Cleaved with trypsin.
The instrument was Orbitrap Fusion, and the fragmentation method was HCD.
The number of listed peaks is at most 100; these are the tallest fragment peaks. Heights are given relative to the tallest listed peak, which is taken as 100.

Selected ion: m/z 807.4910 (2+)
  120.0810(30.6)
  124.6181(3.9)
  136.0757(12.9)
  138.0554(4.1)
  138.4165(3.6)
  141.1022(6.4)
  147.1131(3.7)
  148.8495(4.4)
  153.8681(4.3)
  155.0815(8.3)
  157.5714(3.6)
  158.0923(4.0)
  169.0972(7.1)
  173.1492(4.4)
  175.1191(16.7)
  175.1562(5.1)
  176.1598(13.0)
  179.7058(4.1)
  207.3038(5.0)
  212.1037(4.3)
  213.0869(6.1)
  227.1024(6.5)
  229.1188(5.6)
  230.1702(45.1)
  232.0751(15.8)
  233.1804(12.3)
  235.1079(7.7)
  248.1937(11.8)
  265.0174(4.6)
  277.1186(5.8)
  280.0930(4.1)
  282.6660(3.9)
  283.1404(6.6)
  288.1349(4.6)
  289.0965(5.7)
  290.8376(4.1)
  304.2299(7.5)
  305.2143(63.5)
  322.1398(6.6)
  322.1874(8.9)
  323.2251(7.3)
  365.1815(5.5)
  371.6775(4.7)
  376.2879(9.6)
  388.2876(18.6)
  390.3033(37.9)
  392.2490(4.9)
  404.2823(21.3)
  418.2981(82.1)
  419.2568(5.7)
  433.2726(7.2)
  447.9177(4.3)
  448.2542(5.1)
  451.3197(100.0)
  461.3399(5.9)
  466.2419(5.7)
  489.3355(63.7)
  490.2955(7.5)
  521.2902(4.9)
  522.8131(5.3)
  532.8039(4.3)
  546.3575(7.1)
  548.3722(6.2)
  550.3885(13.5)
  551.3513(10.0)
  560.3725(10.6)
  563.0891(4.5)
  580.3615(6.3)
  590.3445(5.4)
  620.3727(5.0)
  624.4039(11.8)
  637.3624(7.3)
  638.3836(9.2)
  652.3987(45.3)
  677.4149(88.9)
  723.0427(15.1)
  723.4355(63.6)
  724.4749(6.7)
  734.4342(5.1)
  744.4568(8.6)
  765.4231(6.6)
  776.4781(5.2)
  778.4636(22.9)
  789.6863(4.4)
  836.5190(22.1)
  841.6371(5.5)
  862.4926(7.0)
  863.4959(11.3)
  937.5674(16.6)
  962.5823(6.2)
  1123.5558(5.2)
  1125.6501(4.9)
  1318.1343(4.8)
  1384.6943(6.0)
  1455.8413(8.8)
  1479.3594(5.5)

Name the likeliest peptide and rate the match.
[TMTpro]-LAYAITPEK[TMTpro] (0.99)

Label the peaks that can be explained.
136.0757: imm Y; 227.1024: internal PE; 235.1079: internal AY; 305.2143: tag ion; 390.3033: a1; 418.2981: b1; 451.3197: y1; 461.3399: a2; 489.3355: b2; 580.3615: y2; 624.4039: a3; 652.3987: b3; 677.4149: y3; 723.4355: b4; 778.4636: y4; 836.5190: b5; 937.5674: b6; 962.5823: y6; 1125.6501: y7

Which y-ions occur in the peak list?
y1, y2, y3, y4, y6 and y7.

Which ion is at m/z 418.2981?
m/z 418.2981 is assigned as b1, that is, the first residue (L), charge 1+.

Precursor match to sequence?
The theoretical m/z is 807.4915, which gives an error of -0.7 ppm.